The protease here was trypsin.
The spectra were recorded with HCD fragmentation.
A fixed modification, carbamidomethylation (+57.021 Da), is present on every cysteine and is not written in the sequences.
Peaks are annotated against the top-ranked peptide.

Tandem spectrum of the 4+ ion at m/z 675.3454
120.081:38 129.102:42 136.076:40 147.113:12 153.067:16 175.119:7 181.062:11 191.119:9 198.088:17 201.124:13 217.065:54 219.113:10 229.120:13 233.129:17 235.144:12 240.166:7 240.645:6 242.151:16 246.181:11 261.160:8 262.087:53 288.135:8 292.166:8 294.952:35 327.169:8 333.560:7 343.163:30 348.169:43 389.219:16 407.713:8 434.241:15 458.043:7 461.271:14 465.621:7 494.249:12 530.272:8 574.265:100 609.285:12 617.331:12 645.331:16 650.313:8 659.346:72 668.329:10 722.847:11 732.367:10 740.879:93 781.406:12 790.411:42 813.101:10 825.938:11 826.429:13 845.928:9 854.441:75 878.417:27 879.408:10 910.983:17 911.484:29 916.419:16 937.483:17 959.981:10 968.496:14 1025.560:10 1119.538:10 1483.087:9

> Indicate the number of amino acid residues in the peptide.
Residue count: 23.

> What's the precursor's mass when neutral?
The m/z less the proton mass (1.00728), all multiplied by 4, is 2697.352 Da.

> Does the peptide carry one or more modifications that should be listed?
Yes - oxidation on M1.

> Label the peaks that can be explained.
y(12)++ = 740.879; y(15)++ = 854.441; y(11)++ = 659.346; b(2) = 262.087; y(13)++ = 790.411; y(1)-H2O = 129.102; imm. Y = 136.076; y(16)++ iso1 = 911.484; b(7) = 878.417; b(2)-CH4SO = 198.088; y(16)++ = 910.983; y(8) = 937.483; internal IGA = 242.151; internal PYK = 389.219; y(4) = 461.271; y(17)++ = 968.496; internal TV = 201.124; internal ID = 229.120; y(13)-H2O++ = 781.406; y(12)+++ = 494.249; internal PYKID = 617.331; y(1) = 147.113; y(2) = 246.181; y(14)++ = 825.938; y(17)-NH3++ = 959.981; b(10) = 1119.538; y(21)+++ = 813.101; y(12)-NH3++ = 732.367; y(15)-NH3++ = 845.928; internal YK = 292.166

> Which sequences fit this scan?
1. M[Oxidation]NPYKIDIGAVYSHRPNQHNTVK	firm